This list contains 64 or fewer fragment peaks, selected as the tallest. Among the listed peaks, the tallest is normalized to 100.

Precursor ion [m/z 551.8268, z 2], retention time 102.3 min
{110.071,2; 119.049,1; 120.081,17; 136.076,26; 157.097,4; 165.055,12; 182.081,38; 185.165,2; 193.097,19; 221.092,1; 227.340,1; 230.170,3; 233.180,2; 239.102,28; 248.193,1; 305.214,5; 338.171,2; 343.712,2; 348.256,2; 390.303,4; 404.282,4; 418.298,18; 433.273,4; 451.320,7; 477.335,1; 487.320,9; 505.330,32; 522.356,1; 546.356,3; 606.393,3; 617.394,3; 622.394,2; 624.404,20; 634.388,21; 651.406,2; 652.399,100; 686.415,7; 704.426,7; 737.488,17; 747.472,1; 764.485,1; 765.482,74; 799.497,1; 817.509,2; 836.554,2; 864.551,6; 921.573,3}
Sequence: [+304.2071]-LSFLVGY (confident, 99%)
Modified residues: a TMTpro tag on the N-terminus; Theoretical neutral mass: 1101.6395 Da; Matched intensity: 82%; Bond coverage: 6 of 6; Protein: Glutamine--tRNA ligase (Qars1, Q66H61); Precursor neutral mass: 1101.639 Da
Explained peaks: 652.399 -> b3; 765.482 -> b4; 182.081 -> y1; 505.330 -> b2; 239.102 -> y2; 136.076 -> imm. Y; 634.388 -> b3-H2O; 624.404 -> a3; 418.298 -> b1; 737.488 -> a4; 120.081 -> imm. F; 487.320 -> b2-H2O; 864.551 -> b5; 305.214 -> tag ion; 390.303 -> a1; 157.097 -> internal VG; 921.573 -> b6; 836.554 -> a5; 338.171 -> y3; 221.092 -> y2-H2O; 747.472 -> b4-H2O; 477.335 -> a2

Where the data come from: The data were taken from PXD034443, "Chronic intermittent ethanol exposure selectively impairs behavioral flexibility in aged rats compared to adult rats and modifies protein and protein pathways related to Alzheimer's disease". Organism: Rattus norvegicus. Conditions of this sample: material: hippocampus; time: young adult (8 weeks old at start); tmt mix: ethanol gavage and water gavage rats; fraction: 21. The protease used was trypsin. Spectrometer: Q Exactive HF.